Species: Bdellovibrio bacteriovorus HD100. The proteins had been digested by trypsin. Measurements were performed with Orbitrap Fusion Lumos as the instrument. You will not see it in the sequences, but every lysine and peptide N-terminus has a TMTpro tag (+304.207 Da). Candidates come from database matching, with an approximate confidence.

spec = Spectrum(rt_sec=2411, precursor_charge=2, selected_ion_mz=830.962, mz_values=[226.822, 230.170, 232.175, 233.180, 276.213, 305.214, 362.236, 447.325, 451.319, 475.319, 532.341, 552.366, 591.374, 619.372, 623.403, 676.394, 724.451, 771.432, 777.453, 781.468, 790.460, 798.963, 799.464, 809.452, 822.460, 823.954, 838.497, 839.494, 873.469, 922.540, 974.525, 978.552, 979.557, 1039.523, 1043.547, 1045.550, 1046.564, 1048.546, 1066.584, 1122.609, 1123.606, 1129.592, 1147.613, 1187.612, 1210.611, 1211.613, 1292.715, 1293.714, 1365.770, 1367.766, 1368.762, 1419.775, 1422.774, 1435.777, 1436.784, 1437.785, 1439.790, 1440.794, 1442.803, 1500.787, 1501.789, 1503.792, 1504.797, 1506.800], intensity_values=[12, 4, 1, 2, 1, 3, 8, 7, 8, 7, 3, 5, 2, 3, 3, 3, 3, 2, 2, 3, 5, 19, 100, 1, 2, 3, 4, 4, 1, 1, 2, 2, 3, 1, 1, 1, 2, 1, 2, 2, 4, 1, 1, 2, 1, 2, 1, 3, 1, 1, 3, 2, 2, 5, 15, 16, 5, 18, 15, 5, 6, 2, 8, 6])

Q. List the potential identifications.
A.
- GIGSGM[Oxidation]GGTATK (very strong)

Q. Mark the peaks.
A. 305.214 whole tag; 362.236 b1; 447.325 a2; 451.319 y1; 475.319 b2; 532.341 b3; 552.366 y2; 591.374 a4; 619.372 b4; 623.403 y3; 676.394 b5; 724.451 y4; 781.468 y5; 798.963 p-CH4SO^2; 838.497 y6; 839.494 y6 iso1; 873.469 b8-CH4SO; 974.525 b9-CH4SO; 978.552 y8-CH4SO; 1122.609 y10-CH4SO; 1129.592 y9; 1210.611 b11; 1211.613 b11 iso1

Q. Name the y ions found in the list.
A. y1, y2, y3, y4, y5, y6 and y9.

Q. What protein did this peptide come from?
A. Large ribosomal subunit protein uL15 (rplO, Q6MJ31), residues 23 to 34.

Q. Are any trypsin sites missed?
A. No site was missed.

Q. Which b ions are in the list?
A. b1, b2, b3, b4, b5 and b11.